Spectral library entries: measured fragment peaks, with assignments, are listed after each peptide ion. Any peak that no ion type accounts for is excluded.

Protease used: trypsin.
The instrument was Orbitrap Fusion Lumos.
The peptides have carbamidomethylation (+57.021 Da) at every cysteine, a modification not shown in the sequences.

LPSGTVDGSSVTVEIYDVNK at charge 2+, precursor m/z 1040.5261
129.102 37 y_1-H2O
136.075 18 immonium Y
147.112 18 y_1
183.149 43 a_2
185.092 20 int. PS
201.123 23 int. TV
211.144 26 b_2
224.102 18 int. PSG-H2O
242.113 21 int. PSG
244.128 37 y_2-NH3
261.155 100 y_2
298.172 22 b_3
330.166 21 int. TVE
343.160 31 int. PSGT
360.225 46 y_3
392.182 18 int. IYD
438.233 19 b_5-H2O
475.251 63 y_4
557.255 54 int. PSGTVD
638.313 86 y_5
670.342 25 b_7
751.394 46 y_6
880.442 63 y_7
883.414 18 b_10-H2O
979.504 24 y_8
1080.549 62 y_9
1083.530 33 b_12-H2O
1101.534 18 b_12
1182.601 37 b_13-H2O
1266.659 20 y_11
1329.662 31 b_14
1410.714 45 y_13
1525.727 49 y_14
1966.957 24 y_19
How sure: 99%

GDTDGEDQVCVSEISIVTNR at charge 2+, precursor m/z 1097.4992
173.055 4 b_2
175.119 11 y_1
187.071 5 int. GE
217.082 7 int. DT
244.092 6 int. DQ
256.092 3 b_3-H2O
260.106 4 int. VC
272.134 4 y_2-NH3
274.102 5 b_3
289.161 6 y_2
302.096 6 int. DGE
373.182 5 y_3-NH3
389.130 3 b_4
390.209 26 y_3
417.127 4 int. DGED
489.276 30 y_4
557.179 6 b_6-H2O
575.187 5 b_6
602.358 9 y_5
672.211 4 b_7-H2O
689.393 39 y_6
690.226 7 b_7
800.269 9 b_8-H2O
802.477 21 y_7
931.518 13 y_8
1018.550 68 y_9
1117.618 31 y_10
1259.636 4 y_11-H2O
1260.624 8 y_11-NH3
1277.650 100 y_11
1376.717 38 y_12
1487.751 8 y_13-NH3
1504.773 5 y_13
1619.798 13 y_14
How sure: 99%

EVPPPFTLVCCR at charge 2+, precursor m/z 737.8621
120.080 1 immonium F
167.118 3 int. PP-CO
195.113 4 int. PP
201.123 5 a_2
217.133 4 int. PF-CO
229.118 2 b_2
245.128 2 int. PF
346.176 2 int. PFT
439.232 1 int. PPPF
495.179 3 y_3
594.246 4 y_4
707.331 5 y_5
808.379 11 y_6
955.447 7 y_7
1034.490 4 y_8-H2O
1052.499 48 y_8
1131.538 2 y_9-H2O
1149.551 100 y_9
1246.604 49 y_10
How sure: 99%

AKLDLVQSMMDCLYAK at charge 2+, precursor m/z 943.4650
129.102 100 y_1-H2O
130.086 8 y_1-NH3
133.043 10 immonium C(cam)
136.077 12 immonium Y
147.113 17 y_1
200.139 41 b_2
201.123 8 y_2-NH3
218.149 22 y_2
228.134 9 int. VQ
229.117 11 int. LD
295.212 21 b_3-H2O
313.223 17 b_3
342.202 29 int. LDL
381.213 32 y_3
389.149 9 int. DCL
428.253 28 b_4
494.300 12 y_4
513.339 8 a_5
541.335 16 b_5
640.401 18 b_6
654.328 34 y_5
900.398 11 y_7
1031.439 13 y_8
1118.470 51 y_9
1229.500 29 y_10-NH3
1345.602 15 y_11
How sure: 99%

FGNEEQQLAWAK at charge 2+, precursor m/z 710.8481
120.081 100 immonium F
129.102 19 y_1-H2O
130.086 15 y_1-NH3
147.113 31 y_1
159.091 14 immonium W
172.071 8 int. GN
177.102 14 a_2
205.096 21 b_2
216.097 9 int. NE-CO
218.150 49 y_2
226.081 9 int. NE-H2O
244.092 13 int. NE
301.114 11 int. GNE
319.139 23 b_3
404.228 60 y_3
430.159 10 int. GNEE
441.244 9 int. QQLA
448.184 8 b_4
475.266 60 y_4
588.349 33 y_5
699.387 12 y_6-NH3
716.408 23 y_6
827.440 23 y_7-NH3
844.466 32 y_7
973.510 40 y_8
1084.533 10 y_9-H2O
1102.555 20 y_9
1273.620 9 y_11
How sure: 99%